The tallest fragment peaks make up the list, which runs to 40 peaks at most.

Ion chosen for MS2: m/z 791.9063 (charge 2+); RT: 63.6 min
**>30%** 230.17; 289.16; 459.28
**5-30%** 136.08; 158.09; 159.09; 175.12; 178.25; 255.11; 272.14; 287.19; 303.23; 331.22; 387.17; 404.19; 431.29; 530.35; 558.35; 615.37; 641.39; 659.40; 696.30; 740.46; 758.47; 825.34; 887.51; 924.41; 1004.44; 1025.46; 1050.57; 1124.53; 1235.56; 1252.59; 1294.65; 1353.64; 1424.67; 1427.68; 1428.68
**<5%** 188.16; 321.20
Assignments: y1 at 175.12, y2 at 289.16, y3 at 404.19, y5 at 696.30, y6 at 825.34, y7 at 924.41, y8 at 1025.46, y9 at 1124.53, y10 at 1252.59, b1 at 331.22, b2 at 459.28, b3 at 558.35, b4 at 659.40, b5 at 758.47, b6 at 887.51, b7 at 1050.57, b9 at 1294.65, y1-NH3 at 158.09, y2-NH3 at 272.14, y3-NH3 at 387.17, y10-NH3 at 1235.56, b4-H2O at 641.39, b5-H2O at 740.46, a1 at 303.23, a2 at 431.29, a3 at 530.35, imm(Y) at 136.08, intact tag at 230.17
Top hit: (tmt)-TQVTVEYEDNR [0.99]
PTMs: a TMT 6/10/11-plex tag on the N-terminus
Calculated mass: 1581.7838 Da
Precursor mass error: +9.0 ppm
Bond coverage: 10 of 10
Protein: S-adenosylmethionine synthase (metK, B8FSB9)
Taxon: Desulfitobacterium hafniense
Precursor neutral mass: 1581.798 Da
Order not shown by the fragments: none

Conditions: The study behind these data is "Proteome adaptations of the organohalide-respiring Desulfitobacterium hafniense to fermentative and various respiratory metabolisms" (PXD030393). The sample was taken from Desulfitobacterium hafniense DCB-2. The sample: strain: DCB-2; material: cells; extract: OFF-Gel peptide fraction; fraction: 01. The sample was digested using trypsin. Tandem mass spectra were obtained on Orbitrap Fusion Lumos by means of HCD fragmentation.